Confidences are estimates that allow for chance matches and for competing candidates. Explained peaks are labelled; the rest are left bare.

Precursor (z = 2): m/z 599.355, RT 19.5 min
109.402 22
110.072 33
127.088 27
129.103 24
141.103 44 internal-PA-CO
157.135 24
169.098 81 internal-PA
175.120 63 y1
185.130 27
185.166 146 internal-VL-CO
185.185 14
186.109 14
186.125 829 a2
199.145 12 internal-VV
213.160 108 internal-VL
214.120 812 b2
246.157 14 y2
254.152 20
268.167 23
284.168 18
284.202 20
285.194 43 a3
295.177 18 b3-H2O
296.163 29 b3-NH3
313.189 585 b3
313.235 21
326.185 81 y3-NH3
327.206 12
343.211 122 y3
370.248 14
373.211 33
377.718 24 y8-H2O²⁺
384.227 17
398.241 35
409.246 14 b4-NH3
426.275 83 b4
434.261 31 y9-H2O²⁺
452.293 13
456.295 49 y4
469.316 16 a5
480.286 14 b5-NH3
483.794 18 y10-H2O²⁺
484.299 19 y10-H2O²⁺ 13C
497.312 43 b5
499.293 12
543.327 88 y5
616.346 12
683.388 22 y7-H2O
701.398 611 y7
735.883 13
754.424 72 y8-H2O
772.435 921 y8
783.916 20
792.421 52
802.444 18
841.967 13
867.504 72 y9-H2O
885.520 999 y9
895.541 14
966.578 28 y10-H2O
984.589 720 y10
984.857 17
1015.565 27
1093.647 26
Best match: NVVLATGSLPAR [almost certain, 99%]
Formula: C52H92N16O16 | Theoretical neutral mass: 1196.6877 Da | Backbone bonds with an ion: 9 of 11 | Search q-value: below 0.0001 | Measured neutral mass: 1196.695 Da | Order taken from the database: N1-V2, T6-G7
Further peaks fit a co-eluting peptide: AIGGVSVSGPSIR [z=2] - b2 at 185.130, b5 at 398.241, y6 at 616.346, y8 at 802.444, y11 at 1015.565

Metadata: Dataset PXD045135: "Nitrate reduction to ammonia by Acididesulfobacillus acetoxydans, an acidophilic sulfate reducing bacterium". The sample is from Acididesulfobacillus acetoxydans. Conditions of this sample: strain: DSM 29876; material: cells; medium: anoxic basal medium with glycerol and yeast extract; time: mid-exponential phase; treatment: nitrate as electron acceptor (20 mM nitrate). The digesting enzyme was trypsin. Tandem mass spectra were obtained on Orbitrap Exploris 480 by means of HCD fragmentation.